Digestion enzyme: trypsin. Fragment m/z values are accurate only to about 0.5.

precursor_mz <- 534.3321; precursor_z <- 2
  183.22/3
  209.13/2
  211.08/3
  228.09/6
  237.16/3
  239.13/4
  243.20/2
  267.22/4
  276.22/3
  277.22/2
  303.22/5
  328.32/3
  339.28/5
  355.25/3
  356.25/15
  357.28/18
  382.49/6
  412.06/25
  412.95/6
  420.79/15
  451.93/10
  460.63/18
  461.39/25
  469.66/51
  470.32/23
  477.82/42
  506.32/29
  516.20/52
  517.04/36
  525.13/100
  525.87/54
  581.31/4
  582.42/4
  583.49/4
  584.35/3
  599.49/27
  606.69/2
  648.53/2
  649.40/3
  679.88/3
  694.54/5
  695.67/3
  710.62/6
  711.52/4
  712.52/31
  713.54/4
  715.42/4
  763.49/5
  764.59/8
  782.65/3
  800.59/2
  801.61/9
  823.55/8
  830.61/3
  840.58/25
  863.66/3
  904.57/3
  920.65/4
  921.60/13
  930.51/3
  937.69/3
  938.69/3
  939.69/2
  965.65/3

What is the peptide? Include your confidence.
LNQINKPLK, 99%

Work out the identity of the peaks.
211.08 [b2-17]; 228.09 [b2]; 328.32 [a3]; 356.25 [b3]; 357.28 [y3]; 420.79 [y7^2]; 461.39 [b8^2]; 477.82 [y8^2]; 525.13 [parent-18^2]; 583.49 [b5]; 599.49 [y5]; 712.52 [y6]; 713.54 [y6 iso1]; 823.55 [y7-17]; 840.58 [y7]; 904.57 [b8-17]; 921.60 [b8]; 937.69 [y8-17]

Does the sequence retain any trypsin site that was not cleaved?
There are none.

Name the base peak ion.
Peak m/z 525.13 -> parent-18^2: the whole peptide after loss of water.